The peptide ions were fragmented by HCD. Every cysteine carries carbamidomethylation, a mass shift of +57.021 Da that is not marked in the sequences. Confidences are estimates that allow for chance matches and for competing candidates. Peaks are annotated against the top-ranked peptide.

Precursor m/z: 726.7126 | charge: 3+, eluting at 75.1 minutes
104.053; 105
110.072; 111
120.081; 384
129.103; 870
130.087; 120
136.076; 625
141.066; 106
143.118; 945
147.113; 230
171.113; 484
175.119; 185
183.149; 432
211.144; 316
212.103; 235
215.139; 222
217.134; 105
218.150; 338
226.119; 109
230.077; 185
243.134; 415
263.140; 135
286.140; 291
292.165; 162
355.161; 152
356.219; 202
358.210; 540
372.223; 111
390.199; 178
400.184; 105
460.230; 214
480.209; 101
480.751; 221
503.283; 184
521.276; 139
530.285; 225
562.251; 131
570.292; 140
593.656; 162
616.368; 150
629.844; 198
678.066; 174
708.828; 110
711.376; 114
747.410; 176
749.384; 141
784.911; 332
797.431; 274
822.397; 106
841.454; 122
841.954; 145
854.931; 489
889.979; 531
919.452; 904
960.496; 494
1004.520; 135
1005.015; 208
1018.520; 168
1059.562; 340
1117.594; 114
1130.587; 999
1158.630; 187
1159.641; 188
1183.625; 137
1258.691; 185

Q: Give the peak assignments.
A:
- 147.113: y1
- 218.150: y2
- 390.199: y4
- 503.283: y5
- 616.368: y6
- 747.410: y7
- 1130.587: y11
- 1258.691: y12
- 629.844: y12^2
- 711.376: y13^2
- 784.911: y14^2
- 841.454: y15^2
- 889.979: y16^2
- 1004.520: y18^2
- 171.113: b2
- 286.140: b3
- 400.184: b4
- 129.103: y1-H2O
- 130.087: y1-NH3
- 480.209: b5-NH3
- 143.118: a2
- 183.149: internal PI-CO
- 211.144: internal PI
- 212.103: internal NP
- 230.077: internal DN
- 292.165: internal YK
- 358.210: internal PIF
- 521.276: internal PIFY
- 104.053: Imm-M
- 120.081: Imm-F
- 136.076: Imm-Y
- 841.954: y15^2 iso1
- 1005.015: y18^2 iso1

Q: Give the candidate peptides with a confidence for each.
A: AVDNPIFYKPNTAMLLGDAK
Chance of being right: 99%
Alternatives: none in contention